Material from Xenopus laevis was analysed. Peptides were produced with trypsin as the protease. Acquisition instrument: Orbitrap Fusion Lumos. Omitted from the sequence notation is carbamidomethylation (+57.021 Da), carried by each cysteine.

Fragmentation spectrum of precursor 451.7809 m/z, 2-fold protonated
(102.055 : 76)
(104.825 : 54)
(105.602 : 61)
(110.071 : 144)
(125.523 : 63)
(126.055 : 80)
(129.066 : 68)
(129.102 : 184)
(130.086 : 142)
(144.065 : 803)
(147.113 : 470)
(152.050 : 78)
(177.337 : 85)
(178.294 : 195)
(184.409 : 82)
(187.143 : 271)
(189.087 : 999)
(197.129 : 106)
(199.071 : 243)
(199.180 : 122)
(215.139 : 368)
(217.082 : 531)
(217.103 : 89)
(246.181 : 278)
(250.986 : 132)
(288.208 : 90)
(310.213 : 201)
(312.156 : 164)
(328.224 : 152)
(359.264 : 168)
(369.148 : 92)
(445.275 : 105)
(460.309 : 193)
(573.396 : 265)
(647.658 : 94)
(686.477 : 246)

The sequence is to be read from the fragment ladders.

The uncharged mass of the precursor at m/z 451.7809 (2+) is 901.547 Da.

Starting from water plus a proton (19.018), the y series reads from the C-terminus:
y1 147.113: +128.095 = K
y2 246.181: +99.068 = V
y3 359.264: +113.083 = L/I
y4 460.309: +101.045 = T
y5 573.396: +113.087 = L/I
y6 686.477: +113.081 = L/I
From the last y ion up to MH+: 216.08 = a gap that may be D + T, or E + S (this step gives no order)

Putting the steps together: [gap 216.08]LLTLVK. This is not a full sequence. Mass does not tell L from I, so L stands for either.

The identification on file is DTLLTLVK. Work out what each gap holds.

The gap of 216.08 is DT, calculated 216.075.
Calculated mass 901.548 Da; observed 901.547 Da.

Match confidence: 98%
Assigned peaks:
129.102	y1-H2O
130.086	y1-NH3
147.113	y1
187.143	internal-TL-CO
189.087	a2
197.129	internal-TL-H2O
199.071	b2-H2O
215.139	internal-TL
217.082	b2
246.181	y2
310.213	internal-TLL-H2O
312.156	b3-H2O
328.224	internal-TLL
359.264	y3
460.309	y4
573.396	y5
686.477	y6